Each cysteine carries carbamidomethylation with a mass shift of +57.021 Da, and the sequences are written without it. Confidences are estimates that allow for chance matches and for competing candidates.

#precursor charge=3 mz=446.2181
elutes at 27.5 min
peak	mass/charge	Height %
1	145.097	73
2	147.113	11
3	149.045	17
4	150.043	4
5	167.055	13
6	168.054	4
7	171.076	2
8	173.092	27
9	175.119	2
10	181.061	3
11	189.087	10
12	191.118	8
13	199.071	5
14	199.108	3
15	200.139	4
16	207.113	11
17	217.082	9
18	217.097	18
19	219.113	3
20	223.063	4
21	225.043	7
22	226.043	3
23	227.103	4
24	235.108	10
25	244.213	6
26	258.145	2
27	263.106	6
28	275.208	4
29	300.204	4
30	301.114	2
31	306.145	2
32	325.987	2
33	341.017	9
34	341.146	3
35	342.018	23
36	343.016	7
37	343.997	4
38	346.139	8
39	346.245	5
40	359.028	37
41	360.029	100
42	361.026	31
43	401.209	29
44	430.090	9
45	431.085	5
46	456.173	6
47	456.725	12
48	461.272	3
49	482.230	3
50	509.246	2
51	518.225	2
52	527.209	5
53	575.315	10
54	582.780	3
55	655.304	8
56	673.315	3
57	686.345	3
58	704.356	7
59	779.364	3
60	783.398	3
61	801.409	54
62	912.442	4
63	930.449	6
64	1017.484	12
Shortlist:
* TAFSEPENDAKK	confident, 99%
Modifications: none
Chemical formula: C57H89N15O22
Mass error: +1.4 ppm
Explained intensity: 42%
Bonds covered: 10 of 11
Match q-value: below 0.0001
Source protein: Uncharacterized protein (EHI_083620, C4M946)
Residues: 370-381
Taxon: Entamoeba histolytica
Measured neutral mass: 1335.632 Da
Labelled peaks:
145.097 a2
801.409 y7
401.209 y7^2
173.092 b2
456.725 y8-H2O^2
1017.484 y9
147.113 y1
575.315 y5
655.304 int. PENDAK
704.356 y6
930.449 y8
456.173 int. PEND
527.209 int. PENDA
346.245 y3
912.442 y8-H2O
275.208 y2
461.272 y4
783.398 y7-H2O
341.146 int. PEN
582.780 y10^2
686.345 y6-H2O
509.246 y9^2
306.145 int. AFS
518.225 b5-H2O
301.114 int. NDA

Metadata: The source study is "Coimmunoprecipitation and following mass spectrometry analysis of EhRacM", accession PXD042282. In terms of species, the sample is from Entamoeba histolytica HM-1:IMSS. Digestion: trypsin. Recorded on Orbitrap Fusion Lumos.